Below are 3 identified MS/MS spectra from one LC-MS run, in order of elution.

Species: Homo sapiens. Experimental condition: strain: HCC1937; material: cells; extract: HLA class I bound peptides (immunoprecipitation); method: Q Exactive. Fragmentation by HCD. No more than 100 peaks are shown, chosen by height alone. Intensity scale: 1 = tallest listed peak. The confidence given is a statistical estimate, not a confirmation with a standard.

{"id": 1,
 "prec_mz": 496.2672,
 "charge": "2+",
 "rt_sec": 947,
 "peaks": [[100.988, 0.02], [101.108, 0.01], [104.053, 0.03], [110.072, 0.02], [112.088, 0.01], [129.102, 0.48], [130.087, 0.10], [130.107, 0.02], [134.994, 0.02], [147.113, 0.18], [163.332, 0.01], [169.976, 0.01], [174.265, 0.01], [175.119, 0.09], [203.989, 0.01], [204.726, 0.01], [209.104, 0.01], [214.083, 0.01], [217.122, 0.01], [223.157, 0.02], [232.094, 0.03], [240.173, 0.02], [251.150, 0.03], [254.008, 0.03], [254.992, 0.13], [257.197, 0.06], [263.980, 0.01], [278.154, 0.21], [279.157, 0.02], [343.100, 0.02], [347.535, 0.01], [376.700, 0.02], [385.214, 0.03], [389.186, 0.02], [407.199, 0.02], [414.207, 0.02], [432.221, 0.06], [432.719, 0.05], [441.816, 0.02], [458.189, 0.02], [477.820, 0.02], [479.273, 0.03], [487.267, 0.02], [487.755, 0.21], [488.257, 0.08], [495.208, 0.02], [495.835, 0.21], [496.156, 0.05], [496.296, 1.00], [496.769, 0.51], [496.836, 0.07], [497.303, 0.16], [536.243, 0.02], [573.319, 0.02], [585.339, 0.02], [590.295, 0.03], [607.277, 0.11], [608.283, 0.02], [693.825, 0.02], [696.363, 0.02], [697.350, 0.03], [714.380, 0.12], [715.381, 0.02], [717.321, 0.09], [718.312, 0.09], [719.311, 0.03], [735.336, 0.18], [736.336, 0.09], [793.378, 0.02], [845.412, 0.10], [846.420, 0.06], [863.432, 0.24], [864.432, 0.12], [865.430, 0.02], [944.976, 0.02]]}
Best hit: KKQAEEMK 99%
Precursor mass error: +3.1 ppm
What each peak is:
147.113 → y1 +K
278.154 → y2 +M
407.199 → y3 +E
536.243 → y4 +E
607.277 → y5 +A
735.336 → y6 +Q
863.432 → y7 +K
432.221 → y7++
257.197 → b2 +KK
585.339 → b5 +QAE
714.380 → b6 +E
845.412 → b7 +M
129.102 → y1-H2O
130.087 → y1-NH3
389.186 → y3-H2O
717.321 → y6-H2O
718.312 → y6-NH3
240.173 → b2-NH3
696.363 → b6-H2O
697.350 → b6-NH3
414.207 → b7-H2O++
101.108 → a1
487.267 → precursor-H2O++
487.755 → precursor-NH3++
458.189 → int(QAEE)
104.053 → immonium M
130.107 → y1-H2O isotope
279.157 → y2 isotope
432.719 → y7++ isotope
488.257 → precursor-NH3++ isotope
608.283 → y5 isotope
715.381 → b6 isotope
719.311 → y6-NH3 isotope
736.336 → y6 isotope
846.420 → b7 isotope
864.432 → y7 isotope
865.430 → y7 2nd isotope

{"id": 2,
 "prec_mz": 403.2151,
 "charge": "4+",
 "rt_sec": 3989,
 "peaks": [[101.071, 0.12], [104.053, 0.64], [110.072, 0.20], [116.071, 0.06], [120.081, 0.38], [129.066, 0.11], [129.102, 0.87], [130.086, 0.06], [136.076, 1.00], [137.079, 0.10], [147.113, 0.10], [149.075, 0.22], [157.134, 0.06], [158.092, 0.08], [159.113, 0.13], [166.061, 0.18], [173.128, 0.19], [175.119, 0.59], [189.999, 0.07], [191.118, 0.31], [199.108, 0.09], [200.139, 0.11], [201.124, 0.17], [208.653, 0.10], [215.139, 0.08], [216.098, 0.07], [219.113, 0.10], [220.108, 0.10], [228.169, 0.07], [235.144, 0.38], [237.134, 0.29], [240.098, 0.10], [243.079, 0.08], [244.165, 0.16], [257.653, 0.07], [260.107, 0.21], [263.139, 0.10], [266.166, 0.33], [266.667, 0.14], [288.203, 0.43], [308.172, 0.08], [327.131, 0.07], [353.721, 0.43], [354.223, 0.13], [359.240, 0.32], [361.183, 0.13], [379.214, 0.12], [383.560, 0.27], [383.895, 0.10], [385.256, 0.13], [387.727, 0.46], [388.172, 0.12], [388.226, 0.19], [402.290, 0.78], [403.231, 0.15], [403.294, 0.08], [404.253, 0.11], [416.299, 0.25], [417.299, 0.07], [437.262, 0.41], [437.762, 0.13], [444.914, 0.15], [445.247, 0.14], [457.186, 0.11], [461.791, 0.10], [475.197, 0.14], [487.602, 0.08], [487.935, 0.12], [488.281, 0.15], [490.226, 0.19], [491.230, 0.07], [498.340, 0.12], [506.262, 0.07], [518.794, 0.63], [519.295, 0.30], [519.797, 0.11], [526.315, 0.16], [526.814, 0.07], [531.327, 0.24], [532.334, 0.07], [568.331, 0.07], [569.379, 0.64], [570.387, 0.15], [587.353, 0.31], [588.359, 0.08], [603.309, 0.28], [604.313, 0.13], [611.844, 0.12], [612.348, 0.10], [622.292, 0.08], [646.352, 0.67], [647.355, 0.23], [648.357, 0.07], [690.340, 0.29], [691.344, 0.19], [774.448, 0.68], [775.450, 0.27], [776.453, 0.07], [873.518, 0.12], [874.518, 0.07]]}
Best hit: MQQSVYVKDDKIR 99%
Precursor mass error: +1.2 ppm
What each peak is:
175.119 → y1 +R
288.203 → y2 +I
416.299 → y3 +K
208.653 → y3++
531.327 → y4 +D
266.166 → y4++
646.352 → y5 +D
774.448 → y6 +K
387.727 → y6++
873.518 → y7 +V
437.262 → y7++
518.794 → y8++ +Y
568.331 → y9++ +V
611.844 → y10++ +S
260.107 → b2 +MQ
475.197 → b4 +QS
158.092 → y1-NH3
200.139 → y3-NH3++
257.653 → y4-NH3++
243.079 → b2-NH3
457.186 → b4-H2O
216.098 → int(QS)
228.169 → int(VK)
235.144 → int(VY-CO)
263.139 → int(VY)
506.262 → int(YVKD)
101.071 → immonium Q
104.053 → immonium M
136.076 → immonium Y
137.079 → immonium Y isotope
266.667 → y4++ isotope
388.226 → y6++ isotope
417.299 → y3 isotope
437.762 → y7++ isotope
519.295 → y8++ isotope
519.797 → y8++ 2nd isotope
532.334 → y4 isotope
612.348 → y10++ isotope
647.355 → y5 isotope
648.357 → y5 2nd isotope
775.450 → y6 isotope
776.453 → y6 2nd isotope
874.518 → y7 isotope

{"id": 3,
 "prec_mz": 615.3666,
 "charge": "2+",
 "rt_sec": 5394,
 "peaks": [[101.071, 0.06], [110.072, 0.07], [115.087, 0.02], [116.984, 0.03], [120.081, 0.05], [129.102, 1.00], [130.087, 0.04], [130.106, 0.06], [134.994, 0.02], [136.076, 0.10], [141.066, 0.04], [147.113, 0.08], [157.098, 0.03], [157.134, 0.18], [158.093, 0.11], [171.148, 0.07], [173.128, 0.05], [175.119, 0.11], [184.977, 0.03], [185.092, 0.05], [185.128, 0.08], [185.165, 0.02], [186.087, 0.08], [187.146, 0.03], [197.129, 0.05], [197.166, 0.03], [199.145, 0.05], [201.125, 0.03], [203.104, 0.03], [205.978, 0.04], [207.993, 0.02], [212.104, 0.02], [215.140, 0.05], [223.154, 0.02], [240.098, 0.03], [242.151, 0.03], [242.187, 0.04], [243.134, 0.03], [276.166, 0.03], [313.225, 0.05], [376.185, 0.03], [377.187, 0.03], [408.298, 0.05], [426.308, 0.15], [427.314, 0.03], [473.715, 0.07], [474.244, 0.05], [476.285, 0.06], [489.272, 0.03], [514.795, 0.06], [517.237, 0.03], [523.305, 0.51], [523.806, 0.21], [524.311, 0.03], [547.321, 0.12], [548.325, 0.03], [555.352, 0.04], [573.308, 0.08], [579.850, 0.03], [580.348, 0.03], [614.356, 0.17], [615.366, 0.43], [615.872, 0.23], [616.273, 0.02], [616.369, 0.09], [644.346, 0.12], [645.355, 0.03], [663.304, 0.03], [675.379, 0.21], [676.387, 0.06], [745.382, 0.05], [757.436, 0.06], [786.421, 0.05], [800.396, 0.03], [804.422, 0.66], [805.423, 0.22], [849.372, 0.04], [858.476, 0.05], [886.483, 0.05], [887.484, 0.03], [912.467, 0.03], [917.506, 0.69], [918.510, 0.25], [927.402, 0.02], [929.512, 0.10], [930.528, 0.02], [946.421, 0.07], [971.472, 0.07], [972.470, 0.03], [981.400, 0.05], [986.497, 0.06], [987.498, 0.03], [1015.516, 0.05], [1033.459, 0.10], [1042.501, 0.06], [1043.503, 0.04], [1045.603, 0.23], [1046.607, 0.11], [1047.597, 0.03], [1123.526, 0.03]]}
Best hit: AIKIEQASLTR 99%
Precursor mass error: +3.8 ppm
What each peak is:
175.119 → y1 +R
276.166 → y2 +T
476.285 → y4 +SL
547.321 → y5 +A
675.379 → y6 +Q
804.422 → y7 +E
917.506 → y8 +I
1045.603 → y9 +K
523.305 → y9++
579.850 → y10++ +I
185.128 → b2 +AI
313.225 → b3 +K
426.308 → b4 +I
555.352 → b5 +E
158.093 → y1-NH3
514.795 → y9-NH3++
408.298 → b4-H2O
157.134 → a2
615.366 → precursor++
173.128 → int(SL-CO)
187.146 → int(LT-CO)
197.129 → int(LT-H2O)
201.125 → int(SL)
215.140 → int(LT)
242.187 → int(IK)
243.134 → int(IE)
101.071 → immonium Q
427.314 → b4 isotope
523.806 → y9++ isotope
524.311 → y9++ 2nd isotope
548.325 → y5 isotope
580.348 → y10++ isotope
615.872 → precursor++ isotope
616.369 → precursor++ 2nd isotope
676.387 → y6 isotope
805.423 → y7 isotope
918.510 → y8 isotope
1046.607 → y9 isotope